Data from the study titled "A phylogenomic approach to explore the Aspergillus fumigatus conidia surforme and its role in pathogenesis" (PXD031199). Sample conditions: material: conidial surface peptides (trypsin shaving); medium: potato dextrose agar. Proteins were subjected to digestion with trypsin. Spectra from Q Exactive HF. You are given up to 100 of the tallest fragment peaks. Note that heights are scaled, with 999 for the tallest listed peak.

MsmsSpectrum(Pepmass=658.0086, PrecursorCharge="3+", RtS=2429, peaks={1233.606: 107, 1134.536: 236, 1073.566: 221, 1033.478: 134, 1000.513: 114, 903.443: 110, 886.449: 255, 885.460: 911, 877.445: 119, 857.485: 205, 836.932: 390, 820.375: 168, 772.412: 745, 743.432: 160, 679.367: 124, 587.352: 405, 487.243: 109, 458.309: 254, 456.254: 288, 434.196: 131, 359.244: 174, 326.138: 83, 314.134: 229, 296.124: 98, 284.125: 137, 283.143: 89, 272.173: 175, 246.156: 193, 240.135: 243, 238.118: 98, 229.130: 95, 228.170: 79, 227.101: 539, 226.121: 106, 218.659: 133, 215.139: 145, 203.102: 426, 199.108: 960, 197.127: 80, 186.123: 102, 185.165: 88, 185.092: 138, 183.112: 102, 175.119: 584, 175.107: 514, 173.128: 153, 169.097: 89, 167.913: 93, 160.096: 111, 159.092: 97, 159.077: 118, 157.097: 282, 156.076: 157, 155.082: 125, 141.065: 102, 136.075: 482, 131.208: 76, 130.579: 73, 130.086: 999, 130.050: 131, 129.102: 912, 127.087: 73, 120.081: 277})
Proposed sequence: TTPESVQRSENGVEVIAR
Probability: 0.99
Modifications: none; Calculated mass: 1971.0021 Da; Precursor mass error: +0.9 ppm; Explained intensity: 39%; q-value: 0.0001; From protein: Amine oxidase domain-containing protein (CNMCM8927_004157, A0AAN5YF65); Precursor neutral mass: 1971.004 Da
Ion assignments: 175.12 = y1; 246.16 = y2; 359.24 = y3; 458.31 = y4; 587.35 = y5; 743.43 = y7; 857.49 = y8; 1073.57 = y10; 679.37 = y12++; 772.41 = y14++; 836.93 = y15++; 885.46 = y16++; 203.10 = b2; 229.13 = y2-NH3; 185.09 = b2-H2O; 175.11 = a2; 296.12 = int PES-H2O; 314.13 = int PES